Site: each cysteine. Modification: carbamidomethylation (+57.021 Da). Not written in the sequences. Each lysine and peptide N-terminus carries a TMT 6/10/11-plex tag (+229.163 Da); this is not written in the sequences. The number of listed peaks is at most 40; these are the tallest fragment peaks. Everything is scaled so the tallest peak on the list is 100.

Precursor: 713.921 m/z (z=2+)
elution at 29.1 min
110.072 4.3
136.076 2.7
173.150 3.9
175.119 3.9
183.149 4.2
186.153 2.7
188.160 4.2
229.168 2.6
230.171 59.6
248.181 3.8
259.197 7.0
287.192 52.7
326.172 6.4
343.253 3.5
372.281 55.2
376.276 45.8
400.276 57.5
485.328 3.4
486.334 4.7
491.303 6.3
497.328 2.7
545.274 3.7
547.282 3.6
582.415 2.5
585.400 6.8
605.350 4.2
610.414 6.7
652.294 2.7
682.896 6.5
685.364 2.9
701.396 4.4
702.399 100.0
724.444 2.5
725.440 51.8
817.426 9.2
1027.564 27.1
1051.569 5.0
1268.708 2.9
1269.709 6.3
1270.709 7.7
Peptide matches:
- GIPLDPNDK [very high, 99%]
Mods: only the fixed ones
Matched intensity: 85%
Bonds covered: 8 of 8
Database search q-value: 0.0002
Protein: Prolow-density lipoprotein receptor-related protein 1 (LRP1, Q07954)
Precursor neutral mass: 1425.827 Da
Order not shown by the fragments: none
Fragment ions: 230.171: whole tag, 259.197: a1, 287.192: b1, 326.172: internal PLD, 372.281: a2, 376.276: y1, 400.276: b2, 491.303: y2, 497.328: b3, 582.415: a4, 605.350: y3, 610.414: b4, 652.294: internal PLDPND, 702.399: y4, 725.440: b5, 817.426: y5, 1027.564: y7, 1051.569: b8

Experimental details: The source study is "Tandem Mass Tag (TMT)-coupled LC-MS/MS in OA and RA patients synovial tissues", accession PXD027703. This sample is of Homo sapiens origin. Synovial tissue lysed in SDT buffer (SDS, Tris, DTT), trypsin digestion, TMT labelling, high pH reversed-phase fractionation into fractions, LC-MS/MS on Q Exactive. Sample details: run type: fraction series; material: synovial tissue; mixed groups: rheumatoid arthritis pools and osteoarthritis pools; extract: high pH reversed-phase peptide fraction. Digest: trypsin. MS instrument: Q Exactive | fragmentation: HCD.